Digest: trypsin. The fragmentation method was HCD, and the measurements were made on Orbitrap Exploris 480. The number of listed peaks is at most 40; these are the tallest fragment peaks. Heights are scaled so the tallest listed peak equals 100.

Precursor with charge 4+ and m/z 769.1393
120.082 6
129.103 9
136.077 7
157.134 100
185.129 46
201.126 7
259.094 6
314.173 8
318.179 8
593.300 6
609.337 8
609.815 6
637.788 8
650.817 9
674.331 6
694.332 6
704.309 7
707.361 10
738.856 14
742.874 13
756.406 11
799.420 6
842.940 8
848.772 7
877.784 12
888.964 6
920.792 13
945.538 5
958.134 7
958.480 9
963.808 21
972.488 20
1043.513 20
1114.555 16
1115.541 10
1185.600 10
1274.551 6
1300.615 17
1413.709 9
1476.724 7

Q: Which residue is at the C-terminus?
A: Lysine, written K.

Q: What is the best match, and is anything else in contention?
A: AIEESGYRPGSEISLAIDAAASEFYKNGK
How sure: firm, 99%

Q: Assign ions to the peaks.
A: 120.082 F immonium, 129.103 y1-18, 136.077 Y immonium, 157.134 a2, 185.129 b2, 201.126 internal IS, 259.094 internal EE, 314.173 b3, 318.179 y3, 593.300 y11^2, 609.337 y5, 650.817 y12^2, 707.361 y13^2, 738.856 b14^2, 742.874 y14^2, 756.406 y6, 799.420 y15^2, 842.940 y16^2, 848.772 y24^3, 877.784 y25^3, 920.792 y26^3, 963.808 y27^3, 972.488 y8, 1043.513 y9, 1114.555 y10, 1185.600 y11, 1300.615 y12, 1413.709 y13, 1476.724 b14

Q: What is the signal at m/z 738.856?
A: m/z 738.856 represents b14^2, namely the first 14 residues (AIEESGYRPGSEIS), charge 2+.

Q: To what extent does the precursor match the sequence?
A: We calculate m/z 769.1333, so the error is +7.8 ppm.

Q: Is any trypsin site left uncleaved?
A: The enzyme failed to cut after K26, giving a count of 1.